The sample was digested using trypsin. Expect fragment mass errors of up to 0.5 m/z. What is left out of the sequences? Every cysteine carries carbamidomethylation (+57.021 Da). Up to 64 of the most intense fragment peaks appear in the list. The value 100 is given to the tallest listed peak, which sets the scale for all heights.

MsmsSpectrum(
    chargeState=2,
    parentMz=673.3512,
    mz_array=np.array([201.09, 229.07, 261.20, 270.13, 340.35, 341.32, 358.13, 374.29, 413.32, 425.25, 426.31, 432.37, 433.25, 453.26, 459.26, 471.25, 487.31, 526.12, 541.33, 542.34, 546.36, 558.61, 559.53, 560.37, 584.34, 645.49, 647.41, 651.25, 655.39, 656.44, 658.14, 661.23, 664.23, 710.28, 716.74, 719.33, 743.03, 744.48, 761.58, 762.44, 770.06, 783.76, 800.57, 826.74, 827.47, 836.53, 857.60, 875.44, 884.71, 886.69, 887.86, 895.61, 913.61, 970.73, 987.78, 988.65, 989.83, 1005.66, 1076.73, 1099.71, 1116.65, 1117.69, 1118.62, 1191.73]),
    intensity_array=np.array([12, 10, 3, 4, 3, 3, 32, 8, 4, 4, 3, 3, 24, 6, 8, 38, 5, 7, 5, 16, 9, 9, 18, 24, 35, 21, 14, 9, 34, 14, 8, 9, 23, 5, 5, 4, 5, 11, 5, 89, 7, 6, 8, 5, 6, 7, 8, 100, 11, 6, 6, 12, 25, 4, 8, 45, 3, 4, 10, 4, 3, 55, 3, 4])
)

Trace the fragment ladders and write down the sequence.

The 2+ precursor ion, m/z 673.3512, has neutral mass 1344.688 Da.

The y series goes from the C-terminus, and its starting value is water plus a proton (19.018):
y2 270.13: +251.11 = a gap (could be H + N, in either order)
y3 433.25: +163.12 = Y
y4 546.36: +113.11 = L/I
y5 647.41: +101.05 = T
y6 762.44: +115.03 = D
y7 875.44: +113.00 = L/I
y8 988.65: +113.21 = L/I
y9 1117.69: +129.04 = E
MH+ - last y ion: 228.01 = a gap (could be D + L/I, or E + V, or M + P, or N + N, in either order)

The b series goes from the N-terminus, and its starting value is a proton (1.007):
b2 229.07: +228.06 = a gap (could be D + L/I, or E + V, or M + P, or N + N, in either order)
b3 358.13: +129.06 = E
b4 471.25: +113.12 = L/I
b5 584.34: +113.09 = L/I
b7 800.57: +216.23 = a gap (could be D + T, or E + S, in either order)
b8 913.61: +113.04 = L/I
b9 1076.73: +163.12 = Y
b10 1191.73: +115.00 = D
How far from the last b ion to MH+ minus water? 135.95 = a stretch that the mass alone does not identify

The steps fix {228.06}ELLDTLYD{135.95}, where a mass stands for residues that they leave open. Read L as L or I.

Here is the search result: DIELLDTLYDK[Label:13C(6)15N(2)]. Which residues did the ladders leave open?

DI weighs 228.111, for the gap of 228.06.
K[Label:13C(6)15N(2)] weighs 136.109, for the gap of 135.95.
Total: 1344.690 Da calculated, 1344.688 Da from the precursor.

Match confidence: 99%
Fragment matches:
a2	201.09
b2	229.07
y2	270.13
b3	358.13
y3	433.25
b4-H2O	453.26
b4	471.25
y4	546.36
y9^2	559.53
b5	584.34
y5	647.41
p-H2O^2	664.23
y6-H2O	744.48
y6	762.44
b7	800.57
y7-H2O	857.60
y7	875.44
b8-H2O	895.61
b8	913.61
y8-H2O	970.73
y8	988.65
y8 isotope	989.83
b9	1076.73
y9-H2O	1099.71
y9	1117.69
y9 isotope	1118.62
b10	1191.73